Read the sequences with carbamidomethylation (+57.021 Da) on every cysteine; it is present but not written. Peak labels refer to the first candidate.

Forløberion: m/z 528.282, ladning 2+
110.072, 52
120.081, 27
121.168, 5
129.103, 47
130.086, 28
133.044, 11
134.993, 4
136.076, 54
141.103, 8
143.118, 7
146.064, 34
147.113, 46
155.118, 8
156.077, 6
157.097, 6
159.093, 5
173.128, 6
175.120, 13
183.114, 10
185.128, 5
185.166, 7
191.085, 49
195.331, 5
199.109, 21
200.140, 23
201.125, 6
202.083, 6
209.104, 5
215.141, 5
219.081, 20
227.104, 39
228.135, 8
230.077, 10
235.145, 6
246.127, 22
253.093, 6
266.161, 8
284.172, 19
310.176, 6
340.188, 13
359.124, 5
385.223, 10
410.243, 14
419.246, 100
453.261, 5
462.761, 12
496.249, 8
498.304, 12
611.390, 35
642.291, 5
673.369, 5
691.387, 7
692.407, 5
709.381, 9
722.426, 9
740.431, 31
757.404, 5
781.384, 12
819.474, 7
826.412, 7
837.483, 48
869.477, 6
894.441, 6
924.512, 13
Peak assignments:
ion	m/z
y1	147.11
y2	284.17
y3	385.22
y4	498.30
y5	611.39
y6	740.43
y7	837.48
y7++	419.25
y8	924.51
y8++	462.76
b2	219.08
y1-H2O	129.10
y1-NH3	130.09
y2-H2O	266.16
y6-H2O	722.43
y7-H2O	819.47
y7-H2O++	410.24
a2	191.09
internal PE-CO	199.11
internal LT	215.14
internal PE	227.10
internal PEL	340.19
imm H	110.07
Hits:
* MSPELLTHK (almost certain, 99%)
Intensity explained: 61%; Backbone bonds with an ion: 8 of 8; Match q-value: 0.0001; Observed mass: 1054.549 Da; Order not fixed by the main ion series: none

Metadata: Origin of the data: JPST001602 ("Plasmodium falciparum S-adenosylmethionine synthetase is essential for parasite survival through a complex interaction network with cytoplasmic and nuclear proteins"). The digesting enzyme was trypsin. The peptide ions were fragmented by HCD.